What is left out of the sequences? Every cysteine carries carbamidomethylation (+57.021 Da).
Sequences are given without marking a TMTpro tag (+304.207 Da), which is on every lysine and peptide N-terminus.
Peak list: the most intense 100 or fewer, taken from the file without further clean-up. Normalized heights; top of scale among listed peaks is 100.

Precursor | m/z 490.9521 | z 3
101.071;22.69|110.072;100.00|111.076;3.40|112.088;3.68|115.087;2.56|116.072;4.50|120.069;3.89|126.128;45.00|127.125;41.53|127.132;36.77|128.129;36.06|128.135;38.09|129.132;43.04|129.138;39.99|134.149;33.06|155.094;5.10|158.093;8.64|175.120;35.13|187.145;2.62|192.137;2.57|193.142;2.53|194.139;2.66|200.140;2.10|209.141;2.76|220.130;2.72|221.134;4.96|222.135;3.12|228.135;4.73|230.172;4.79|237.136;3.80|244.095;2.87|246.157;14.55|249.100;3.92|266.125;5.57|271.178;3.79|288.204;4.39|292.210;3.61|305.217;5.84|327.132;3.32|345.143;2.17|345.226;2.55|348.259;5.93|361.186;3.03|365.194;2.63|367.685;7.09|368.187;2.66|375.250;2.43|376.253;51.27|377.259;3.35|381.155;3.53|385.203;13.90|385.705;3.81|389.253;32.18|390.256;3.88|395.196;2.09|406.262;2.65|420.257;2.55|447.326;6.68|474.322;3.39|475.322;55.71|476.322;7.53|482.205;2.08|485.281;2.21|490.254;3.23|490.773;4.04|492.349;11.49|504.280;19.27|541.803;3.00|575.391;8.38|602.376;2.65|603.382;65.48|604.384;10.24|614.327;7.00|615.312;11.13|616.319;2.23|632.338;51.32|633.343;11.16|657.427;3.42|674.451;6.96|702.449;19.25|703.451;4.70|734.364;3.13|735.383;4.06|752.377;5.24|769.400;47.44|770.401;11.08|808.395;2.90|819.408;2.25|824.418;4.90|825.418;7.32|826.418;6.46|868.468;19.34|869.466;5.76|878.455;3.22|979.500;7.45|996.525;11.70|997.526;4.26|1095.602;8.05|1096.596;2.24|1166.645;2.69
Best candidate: AVQVHQDTLR
Estimated probability: 99%
Competing matches: none found
PTMs: only the fixed ones
Monoisotopic mass: 1469.8275 Da
Error: +4.7 ppm
Share of listed intensity explained: 88%
Cleavages seen: 9 of 9
Neutral mass: 1469.834 Da
Stretches of unproven order: none
Ion assignments:
175.120: y1
288.204: y2
389.253: y3
504.280: y4
632.338: y5
769.400: y6
385.203: y6++
868.468: y7
996.525: y8
1095.602: y9
376.253: b1
475.322: b2
603.382: b3
702.449: b4
420.257: b5++
541.803: b7++
158.093: y1-NH3
271.178: y2-NH3
614.327: y5-H2O
615.312: y5-NH3
752.377: y6-NH3
979.500: y8-NH3
348.259: a1
447.326: a2
575.391: a3
674.451: a4
485.281: parent-NH3+++
200.140: int(VQ-CO)
209.141: int(VH-CO)
228.135: int(VQ)
237.136: int(VH)
244.095: int(QD)
266.125: int(HQ)
327.132: int(QDT-H2O)
345.143: int(QDT)
365.194: int(QVH)
381.155: int(HQD)
482.205: int(HQDT)
101.071: imm. Q
110.072: imm. H
112.088: imm. R-NH3
305.217: cleaved tag
126.128: reporter
127.125: reporter
127.132: reporter
128.129: reporter
128.135: reporter
129.132: reporter
129.138: reporter
134.149: reporter
111.076: imm. H 13C
377.259: b1 13C
385.705: y6++ 13C
390.256: y3 13C
476.322: b2 13C
604.384: b3 13C
616.319: y5-NH3 13C
633.343: y5 13C
703.451: b4 13C
770.401: y6 13C
869.466: y7 13C
997.526: y8 13C
1096.596: y9 13C

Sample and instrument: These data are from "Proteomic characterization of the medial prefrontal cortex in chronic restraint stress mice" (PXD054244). Species: Mus musculus. Recorded for this sample: material: medial prefrontal cortex. Proteins were cut into peptides with trypsin. For these measurements the instrument was Orbitrap Fusion Lumos.